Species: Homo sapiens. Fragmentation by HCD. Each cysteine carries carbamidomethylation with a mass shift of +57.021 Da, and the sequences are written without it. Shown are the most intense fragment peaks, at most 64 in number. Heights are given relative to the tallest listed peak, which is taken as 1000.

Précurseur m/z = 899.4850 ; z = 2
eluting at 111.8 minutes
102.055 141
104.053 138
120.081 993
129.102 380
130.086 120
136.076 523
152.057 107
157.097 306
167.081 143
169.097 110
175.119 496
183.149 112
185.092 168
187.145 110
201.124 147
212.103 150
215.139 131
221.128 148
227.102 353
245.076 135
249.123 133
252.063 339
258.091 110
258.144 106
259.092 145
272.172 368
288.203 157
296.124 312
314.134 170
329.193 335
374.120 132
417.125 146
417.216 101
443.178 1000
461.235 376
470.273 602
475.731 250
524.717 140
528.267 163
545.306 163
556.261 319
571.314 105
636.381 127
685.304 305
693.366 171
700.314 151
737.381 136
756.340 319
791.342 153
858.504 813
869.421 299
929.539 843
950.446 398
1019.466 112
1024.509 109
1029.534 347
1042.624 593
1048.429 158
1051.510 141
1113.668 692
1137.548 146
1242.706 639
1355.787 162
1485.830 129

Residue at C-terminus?
It is arginine (R).

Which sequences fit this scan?
PSEELEALASLLQELR
Estimated probability: 99%
Other possibilities: none close

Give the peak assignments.
102.055 imm(E)
157.097 a2
167.081 b2-H2O
175.119 y1
185.092 b2
201.124 internal SL
259.092 internal EE
288.203 y2
296.124 b3-H2O
314.134 b3
443.178 b4
528.267 a5
545.306 y4
556.261 b5
685.304 b6
756.340 b7
858.504 y7
869.421 b8
929.539 y8
1042.624 y9
1113.668 y10
1242.706 y11
1355.787 y12

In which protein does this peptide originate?
Neurosecretory protein VGF (VGF, O15240), residues 152 to 167.